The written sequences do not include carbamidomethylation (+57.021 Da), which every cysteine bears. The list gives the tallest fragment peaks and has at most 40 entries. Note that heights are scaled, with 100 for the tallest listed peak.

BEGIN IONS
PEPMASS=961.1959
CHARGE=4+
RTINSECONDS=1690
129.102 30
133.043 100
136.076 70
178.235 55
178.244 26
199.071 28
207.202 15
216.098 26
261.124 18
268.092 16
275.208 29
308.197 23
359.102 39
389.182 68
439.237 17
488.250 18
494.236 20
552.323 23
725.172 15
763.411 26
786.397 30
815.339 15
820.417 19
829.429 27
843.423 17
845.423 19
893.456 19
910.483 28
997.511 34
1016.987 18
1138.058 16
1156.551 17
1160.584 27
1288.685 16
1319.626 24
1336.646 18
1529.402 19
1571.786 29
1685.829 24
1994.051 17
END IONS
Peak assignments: 133.043 imm. C(cam) | 136.076 imm. Y | 359.102 b3-H2O | 997.511 y9 | 129.102 y1-H2O | 786.397 y14^2+ | 275.208 y2 | 1571.786 y14 | 199.071 b2-H2O | 910.483 y8 | 1160.584 y10 | 763.411 y7 | 1685.829 y15 | 552.323 int. PPLML | 308.197 int. PPL | 893.456 y8-NH3 | 488.250 int. LYNP | 439.237 int. PPLM | 843.423 y15^2+ | 815.339 b7
Best match: DTCPPLMLYNPTTYQM[Oxidation]DVNPEGKYSFGATCVKK
Probability correct: 85%
Alternative assignments: DTCPPLM[Oxidation]LYNPTTYQMDVNPEGKYSFGATCVKK - 5%
PTMs: oxidation on M16 | Theoretical neutral mass: 3840.7507 Da | Precursor mass error: +1.0 ppm | Intensity explained: 57% | Source protein: Epidermal growth factor receptor (EGFR, P00533) | Protein positions: 262-294 | Taxon: Homo sapiens | Neutral mass: 3840.754 Da | Order taken from the database: D1-M7, L8-V18, P20-K23, G27-V31

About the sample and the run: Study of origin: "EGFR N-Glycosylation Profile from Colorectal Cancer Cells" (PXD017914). The sample is from Homo sapiens. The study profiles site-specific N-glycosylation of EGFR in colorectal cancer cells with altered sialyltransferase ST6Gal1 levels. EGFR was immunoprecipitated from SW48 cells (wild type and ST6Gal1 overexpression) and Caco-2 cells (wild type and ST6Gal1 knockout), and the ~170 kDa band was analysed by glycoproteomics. The sample: material: EGFR immunoprecipitate from colorectal cancer cells (in-gel digest); extract: EGFR immunoprecipitation, ~170 kDa gel band. Protease used: trypsin. Instrument: Orbitrap Fusion, HCD.